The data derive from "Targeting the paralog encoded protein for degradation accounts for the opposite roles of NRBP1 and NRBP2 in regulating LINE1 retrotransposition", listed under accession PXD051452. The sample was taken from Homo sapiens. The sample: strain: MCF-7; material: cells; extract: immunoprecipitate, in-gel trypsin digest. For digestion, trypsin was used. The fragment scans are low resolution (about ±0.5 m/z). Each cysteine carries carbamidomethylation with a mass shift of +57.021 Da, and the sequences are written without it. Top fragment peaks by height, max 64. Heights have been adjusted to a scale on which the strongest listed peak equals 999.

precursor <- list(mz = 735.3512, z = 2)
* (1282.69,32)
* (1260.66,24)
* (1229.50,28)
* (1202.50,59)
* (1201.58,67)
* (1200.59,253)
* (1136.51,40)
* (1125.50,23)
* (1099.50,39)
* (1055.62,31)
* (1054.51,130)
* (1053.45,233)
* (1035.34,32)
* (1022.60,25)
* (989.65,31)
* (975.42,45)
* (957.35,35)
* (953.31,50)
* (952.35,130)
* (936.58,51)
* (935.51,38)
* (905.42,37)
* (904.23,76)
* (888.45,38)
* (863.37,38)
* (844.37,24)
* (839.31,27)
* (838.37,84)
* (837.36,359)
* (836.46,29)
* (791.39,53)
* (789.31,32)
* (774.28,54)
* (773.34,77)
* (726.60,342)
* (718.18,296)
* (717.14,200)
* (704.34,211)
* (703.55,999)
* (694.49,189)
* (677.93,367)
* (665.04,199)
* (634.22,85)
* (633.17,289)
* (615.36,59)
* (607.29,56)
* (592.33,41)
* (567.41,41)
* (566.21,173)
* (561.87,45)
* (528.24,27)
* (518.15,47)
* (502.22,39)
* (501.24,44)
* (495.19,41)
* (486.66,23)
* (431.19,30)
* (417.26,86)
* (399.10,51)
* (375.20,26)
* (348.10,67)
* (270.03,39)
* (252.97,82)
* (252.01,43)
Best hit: (+26)-DKFTDSAIAM(ox)NSK
Certainty: likely, 80%
Peaks accounted for: {"837.36": "y8", "726.60": "p-H2O^2", "633.17": "b5", "1200.59": "y11", "1053.45": "y10", "665.04": "y12^2", "566.21": "y5", "952.35": "y9", "1054.51": "y10+i", "417.26": "b3", "634.22": "b5+i", "838.37": "y8+i", "252.97": "b2-NH3", "773.34": "b7-H2O", "1201.58": "y11+i", "348.10": "y3", "615.36": "b5-H2O", "791.39": "b7", "399.10": "b3-H2O", "953.31": "y9+i", "975.42": "b9", "501.24": "b4-NH3", "252.01": "b2-H2O", "567.41": "y5+i", "495.19": "y4", "270.03": "b2", "957.35": "b9-H2O", "1035.34": "y10-H2O"}